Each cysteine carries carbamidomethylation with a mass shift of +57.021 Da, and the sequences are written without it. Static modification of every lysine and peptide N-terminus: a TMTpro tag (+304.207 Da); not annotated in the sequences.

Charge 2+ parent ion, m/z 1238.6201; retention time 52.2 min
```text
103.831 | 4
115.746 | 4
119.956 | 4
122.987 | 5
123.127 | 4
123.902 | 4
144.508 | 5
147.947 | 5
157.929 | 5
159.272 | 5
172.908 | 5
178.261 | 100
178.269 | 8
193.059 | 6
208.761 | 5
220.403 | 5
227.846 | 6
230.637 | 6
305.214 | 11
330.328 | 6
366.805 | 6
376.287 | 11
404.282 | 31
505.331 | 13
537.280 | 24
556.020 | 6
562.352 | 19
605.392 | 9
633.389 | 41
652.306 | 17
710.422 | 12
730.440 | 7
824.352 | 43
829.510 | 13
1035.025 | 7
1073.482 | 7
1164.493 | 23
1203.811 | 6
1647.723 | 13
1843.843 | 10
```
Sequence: VTGAPVPAVSEPQDGDDFQSR
Probability: 99%
Modified residues: only the fixed ones
Molecular formula: C100[13C]7H167N27[15N]2O38
Backbone bonds with an ion: 10 of 20
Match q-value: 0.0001
Measured neutral mass: 2475.226 Da
Peak annotations: 305.214 [intact tag], 376.287 [a1], 404.282 [b1], 505.331 [b2], 537.280 [y4], 562.352 [b3], 605.392 [a4], 633.389 [b4], 652.306 [y5], 730.440 [b5], 824.352 [y7], 829.510 [b6], 1164.493 [y10], 1647.723 [y15], 1843.843 [y17]

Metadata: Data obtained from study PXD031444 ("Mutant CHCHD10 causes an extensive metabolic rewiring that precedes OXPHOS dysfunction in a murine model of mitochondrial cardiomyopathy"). Source species: Mus musculus. The sample: material: heart. Protease: trypsin. Note that the data were acquired on Orbitrap Fusion Lumos with HCD fragmentation.